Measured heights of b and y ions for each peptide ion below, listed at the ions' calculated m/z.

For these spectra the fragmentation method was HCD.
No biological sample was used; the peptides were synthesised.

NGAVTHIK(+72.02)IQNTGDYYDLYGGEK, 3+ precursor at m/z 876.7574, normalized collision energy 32
147.11 46 y1+
172.07 36 b2+
243.11 80 b3+
276.16 14 y2+
333.68 9 y6++
342.18 13 b4+
390.20 52 y4+
391.19 10 y7++
443.22 7 b5+
447.25 7 b8++
553.26 44 y5+
554.25 23 y9++
567.82 8 b10++
580.28 10 b6+
666.35 4 y6+
675.36 7 b12++
693.37 37 b7+
703.87 7 b13++
761.39 2 b14++
781.37 100 y7+
893.48 50 b8+
944.44 47 y8+
1006.57 41 b9+
1107.50 28 y9+
1134.63 4 b10+
1144.05 4 y19++
1148.55 2 b20++
1222.53 3 y10+
1248.67 3 b11+
1279.55 15 y11+
1380.60 38 y12+
1494.64 14 y13+
1521.77 10 b14+
1684.83 4 b15+
1735.78 2 y15+

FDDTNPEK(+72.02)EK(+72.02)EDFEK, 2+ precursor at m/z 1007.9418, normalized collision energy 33
147.11 16 y1+
263.10 33 b2+
276.16 9 y2+
378.13 30 b3+
423.22 21 y3+
479.18 17 b4+
538.25 31 y4+
593.22 9 b5+
667.29 19 y5+
711.84 27 y10++
768.86 3 y11++
867.41 34 y6+
996.45 34 y7+
1196.57 29 y8+
1325.61 16 y9+
1422.66 100 y10+
1536.71 8 y11+

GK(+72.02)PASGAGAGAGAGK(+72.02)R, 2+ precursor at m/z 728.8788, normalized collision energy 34
175.12 49 y1+
258.14 30 b2+
355.20 7 b3+
560.32 12 y5+
600.31 45 y14++
631.35 4 y6+
688.37 26 y7+
759.41 14 y8+
816.43 44 y9+
887.47 9 y10+
944.49 31 y11+
1031.52 54 y12+
1102.56 17 y13+
1199.61 100 y14+

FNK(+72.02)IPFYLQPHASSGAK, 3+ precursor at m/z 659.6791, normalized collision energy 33
147.11 25 y1+
181.61 7 y4++
218.15 4 y2+
225.12 4 y5++
262.12 10 b2+
377.70 6 y8++
449.24 7 y5+
462.23 92 b3+
498.27 5 y10++
520.27 16 y6+
575.32 6 b4+
579.80 6 y11++
653.33 5 y12++
657.33 13 y7+
701.86 29 y13++
754.38 100 y8+
758.40 4 y14++
882.44 14 y9+
995.53 29 y10+
1158.59 25 y11+
1305.66 10 y12+
1402.71 7 y13+

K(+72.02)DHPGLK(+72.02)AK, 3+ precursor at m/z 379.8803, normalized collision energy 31
147.11 100 y1+
218.15 36 y2+
227.11 4 b3++
294.69 1 y5++
304.15 3 b5++
316.15 2 b2+
343.22 40 y6++
411.75 2 y7++
418.27 8 y3+
453.21 15 b3+
460.75 3 b7++
469.26 11 y8++
531.35 6 y4+
588.37 17 y5+
607.28 3 b5+
685.42 12 y6+
720.37 1 b6+
920.48 1 b7+

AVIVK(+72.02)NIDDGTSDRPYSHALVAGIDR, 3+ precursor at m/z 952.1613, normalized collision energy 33
171.11 49 b2+
175.12 45 y1+
284.20 77 b3+
290.15 3 y2+
383.27 15 b4+
460.25 4 y4+
531.29 7 y5+
583.38 6 b5+
630.36 9 y6+
649.85 3 y12++
697.42 4 b6+
727.90 53 y13++
743.44 9 y7+
810.51 3 b7+
814.48 8 y8+
828.93 10 y15++
907.96 100 y17++
908.96 52 b16++
951.54 4 y9+
965.47 51 y18++
1021.00 3 b18++
1022.99 60 y19++
1038.57 3 y10+
1040.56 2 b9+
1079.53 37 y20++
1113.06 2 b20++
1136.55 98 y21++
1236.61 76 y22++
1286.14 50 y23++
1298.69 13 y12+
1342.69 18 y24++

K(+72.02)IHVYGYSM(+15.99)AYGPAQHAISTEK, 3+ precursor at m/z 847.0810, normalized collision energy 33
147.11 33 y1+
276.16 22 y2+
314.21 8 b2+
377.20 13 y3+
393.21 6 y7++
451.27 75 b3+
464.24 43 y4+
467.25 7 b7++
492.76 4 y9++
510.76 11 b8++
541.29 44 y10++
550.33 34 b4+
569.80 34 y11++
577.32 26 y5+
584.28 7 b9++
619.80 3 b10++
648.36 37 y6+
651.33 11 y12++
686.85 4 y13++
701.33 3 b11++
713.40 26 b5+
770.42 26 b6+
785.42 44 y7+
803.88 4 y15++
913.47 15 y8+
913.92 2 y17++
933.48 45 b7+
946.44 3 b16++
981.96 3 b17++
984.51 13 y9+
995.45 9 y18++
1020.51 27 b8+
1038.50 5 b18++
1044.99 3 y19++
1081.56 60 y10+
1082.02 8 b19++
1113.52 3 y20++
1138.59 100 y11+
1167.55 11 b9+
1238.59 36 b10+
1301.65 30 y12+
1372.69 17 y13+
1401.65 7 b11+
1458.67 12 b12+

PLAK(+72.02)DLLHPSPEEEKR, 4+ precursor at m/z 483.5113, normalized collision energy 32
152.11 5 y2++
175.12 68 y1+
211.14 58 b2+
216.63 7 y3++
241.65 6 b4++
263.14 4 y6+++
281.15 17 y4++
282.18 17 b3+
299.17 15 b5++
303.21 41 y2+
345.67 1 y5++
370.18 35 y9+++
394.20 58 y6++
407.88 5 y10+++
432.26 37 y3+
437.72 19 y7++
445.57 4 y11+++
457.58 5 b12+++
480.78 24 b8++
482.30 16 b4+
483.92 17 y12+++
486.24 100 y8++
529.31 1 b9++
550.62 16 y13+++
554.77 25 y9++
561.30 42 y4+
572.82 42 b10++
574.30 55 y14+++
597.32 33 b5+
611.31 9 y10++
611.99 29 y15+++
667.86 5 y11++
685.87 8 b12++
690.34 17 y5+
710.41 26 b6+
725.37 57 y12++
787.39 53 y6+
823.49 21 b7+
825.43 39 y13++
860.95 18 y14++
874.43 14 y7+
960.55 2 b8+
971.48 46 y8+
1108.54 3 y9+
1221.62 1 y10+

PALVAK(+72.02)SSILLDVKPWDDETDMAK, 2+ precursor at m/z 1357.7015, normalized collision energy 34
147.11 16 y1+
169.10 63 b2+
282.18 100 b3+
381.25 35 b4+
452.29 21 b5+
464.22 9 y4+
565.27 9 y5+
652.40 23 b6+
739.43 10 b7+
809.33 14 y7+
826.47 9 b8+
924.36 10 y8+
1207.49 70 y10+
1335.59 13 y11+

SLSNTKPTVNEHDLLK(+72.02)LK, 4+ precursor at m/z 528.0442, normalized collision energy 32
147.11 15 y1+
201.12 45 b2+
260.20 12 y2+
288.16 2 b3+
316.17 1 b6++
402.20 1 b4+
460.31 11 y3+
469.79 17 y7++
493.61 7 y12+++
534.31 4 y8++
536.31 2 y13+++
550.62 1 b15+++
569.99 4 y14+++
573.40 6 y4+
586.30 1 b11++
591.33 4 y9++
608.01 4 y15+++
631.34 22 b6+
637.02 100 y16+++
640.86 4 y10++
654.83 1 b12++
674.71 3 y17+++
686.48 9 y5+
691.39 6 y11++
728.39 1 b7+
739.91 84 y12++
768.89 1 b14++
801.51 13 y6+
803.96 9 y13++
825.43 6 b15++
854.49 7 y14++
928.51 1 b9+
938.57 9 y7+
955.02 1 y16++
1067.61 1 y8+
1181.65 4 y9+
1280.72 2 y10+
1478.82 1 y12+
1606.92 1 y13+